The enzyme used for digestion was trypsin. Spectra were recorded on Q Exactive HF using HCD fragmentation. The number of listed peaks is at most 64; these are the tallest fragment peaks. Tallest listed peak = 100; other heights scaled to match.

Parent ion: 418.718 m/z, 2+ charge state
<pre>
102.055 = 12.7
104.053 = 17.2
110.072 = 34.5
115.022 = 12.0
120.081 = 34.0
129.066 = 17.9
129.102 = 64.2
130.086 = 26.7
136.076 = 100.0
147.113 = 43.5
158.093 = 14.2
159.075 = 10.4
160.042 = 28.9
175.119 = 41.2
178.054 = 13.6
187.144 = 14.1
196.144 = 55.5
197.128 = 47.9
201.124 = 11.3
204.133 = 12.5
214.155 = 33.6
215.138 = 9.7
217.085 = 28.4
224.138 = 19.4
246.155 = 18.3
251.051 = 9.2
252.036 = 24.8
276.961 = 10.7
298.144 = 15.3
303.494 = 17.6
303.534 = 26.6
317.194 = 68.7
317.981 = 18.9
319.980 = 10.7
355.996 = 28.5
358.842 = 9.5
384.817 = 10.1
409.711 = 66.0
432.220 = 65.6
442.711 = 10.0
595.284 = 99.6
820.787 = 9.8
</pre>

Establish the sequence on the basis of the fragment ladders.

The precursor appears at m/z 418.718 with charge 2+; its neutral mass is 835.421 Da.

y ions, from the C-terminus, starting at water plus a proton (19.018):
y1 175.119: +156.101 = R
y2 246.155: +71.036 = A
y3 317.194: +71.039 = A
y4 432.220: +115.026 = D
y5 595.284: +163.064 = Y
MH+ - last y ion: 241.14 = a gap consistent with L/I + Q

Reading, N- to C-terminus: (241.14 Da)YDAAR (unresolved stretches are given as masses).

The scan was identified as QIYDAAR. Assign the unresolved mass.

Gap 241.14 -> QI (241.143)
The peptide's calculated mass is 835.419 Da.

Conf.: 99%
Peaks accounted for: 136.08 Imm-Y; 158.09 y1-NH3; 175.12 y1; 214.16 a2; 224.14 b2-H2O; 246.16 y2; 298.14 y5++; 317.19 y3; 409.71 precursor-H2O++; 432.22 y4; 595.28 y5